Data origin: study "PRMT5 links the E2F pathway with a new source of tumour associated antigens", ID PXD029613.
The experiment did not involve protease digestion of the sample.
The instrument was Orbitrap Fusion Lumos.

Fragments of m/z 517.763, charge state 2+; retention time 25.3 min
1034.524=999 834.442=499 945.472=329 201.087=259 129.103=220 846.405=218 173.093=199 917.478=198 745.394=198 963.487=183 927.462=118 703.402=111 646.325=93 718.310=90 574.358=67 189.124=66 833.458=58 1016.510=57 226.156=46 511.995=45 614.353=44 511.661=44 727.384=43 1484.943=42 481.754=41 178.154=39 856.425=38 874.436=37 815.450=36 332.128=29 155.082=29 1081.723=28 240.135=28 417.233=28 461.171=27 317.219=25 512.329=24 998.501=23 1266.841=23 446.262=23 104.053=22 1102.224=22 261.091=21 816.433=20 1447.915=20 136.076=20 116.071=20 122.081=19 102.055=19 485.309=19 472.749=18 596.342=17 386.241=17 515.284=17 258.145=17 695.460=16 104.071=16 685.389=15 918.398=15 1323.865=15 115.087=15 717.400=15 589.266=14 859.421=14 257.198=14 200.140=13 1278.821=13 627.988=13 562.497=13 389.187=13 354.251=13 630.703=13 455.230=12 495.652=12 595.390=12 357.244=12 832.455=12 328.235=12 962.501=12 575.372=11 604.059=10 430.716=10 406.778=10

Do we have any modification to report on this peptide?
The answer is no.

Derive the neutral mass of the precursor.
Result 1033.511 Da; calc: (m/z − 1.00728) × 2.

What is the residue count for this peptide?
Residue count: 9.

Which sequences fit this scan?
* AEMEKDLAK (confidence 0.99)

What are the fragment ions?
102.06 imm E | 104.05 imm M | 129.10 y1-H2O | 173.09 a2 | 200.14 y2-H2O | 201.09 b2 | 332.13 b3 | 389.19 MEK internal | 446.26 y4 | 461.17 b4 | 574.36 y5 | 589.27 b5 | 685.39 y6-H2O | 703.40 y6 | 816.43 y7-H2O | 834.44 y7 | 945.47 y8-H2O | 963.49 y8 | 1034.52 precursor

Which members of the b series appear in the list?
b2, b3, b4 and b5.